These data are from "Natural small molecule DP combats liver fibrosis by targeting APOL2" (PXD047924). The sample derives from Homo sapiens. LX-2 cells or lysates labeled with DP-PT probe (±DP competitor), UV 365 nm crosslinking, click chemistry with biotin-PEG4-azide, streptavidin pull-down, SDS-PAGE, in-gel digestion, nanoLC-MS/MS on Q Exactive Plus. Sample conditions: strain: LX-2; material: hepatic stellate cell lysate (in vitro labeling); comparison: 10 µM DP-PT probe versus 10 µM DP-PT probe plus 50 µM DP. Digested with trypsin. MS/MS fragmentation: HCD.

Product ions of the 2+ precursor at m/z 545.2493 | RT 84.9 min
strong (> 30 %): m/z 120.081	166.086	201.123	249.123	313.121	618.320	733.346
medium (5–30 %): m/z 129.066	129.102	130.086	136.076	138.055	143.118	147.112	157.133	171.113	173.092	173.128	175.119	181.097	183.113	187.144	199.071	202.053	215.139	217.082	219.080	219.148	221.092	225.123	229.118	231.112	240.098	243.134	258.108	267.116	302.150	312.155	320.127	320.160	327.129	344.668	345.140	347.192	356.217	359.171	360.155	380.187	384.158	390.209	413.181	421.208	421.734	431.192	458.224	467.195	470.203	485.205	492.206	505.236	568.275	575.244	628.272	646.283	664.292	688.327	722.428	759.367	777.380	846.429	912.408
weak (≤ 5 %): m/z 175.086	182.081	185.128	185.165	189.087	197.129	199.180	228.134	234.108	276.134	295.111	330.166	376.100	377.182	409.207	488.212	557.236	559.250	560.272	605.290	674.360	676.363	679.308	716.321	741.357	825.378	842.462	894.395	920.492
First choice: ISEQFTAM(ox)F - very strong, 99%
Molecular formula: C49H72N10O16S
Error: -0.7 ppm
Intensity explained: 43%
Cleavages seen: 7 of 8
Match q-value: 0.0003
Order not shown by the fragments: I1-S2
Fragment assignments:
m/z 166.09: y1
m/z 313.12: y2
m/z 384.16: y3
m/z 485.21: y4
m/z 201.12: b2
m/z 330.17: b3
m/z 458.22: b4
m/z 605.29: b5
m/z 777.38: b7
m/z 249.12: y2-CH4SO
m/z 295.11: y2-H2O
m/z 320.16: y3-CH4SO
m/z 421.21: y4-CH4SO
m/z 467.20: y4-H2O
m/z 568.28: y5-CH4SO
m/z 825.38: y7-CH4SO
m/z 912.41: y8-CH4SO
m/z 183.11: b2-H2O
m/z 312.16: b3-H2O
m/z 688.33: b6-H2O
m/z 759.37: b7-H2O
m/z 173.13: a2
m/z 320.13: TAM(ox) internal
m/z 327.13: SEQ-H2O internal
m/z 345.14: SEQ internal
m/z 359.17: QFT-H2O internal
m/z 377.18: QFT internal
m/z 492.21: SEQF internal
m/z 120.08: immonium F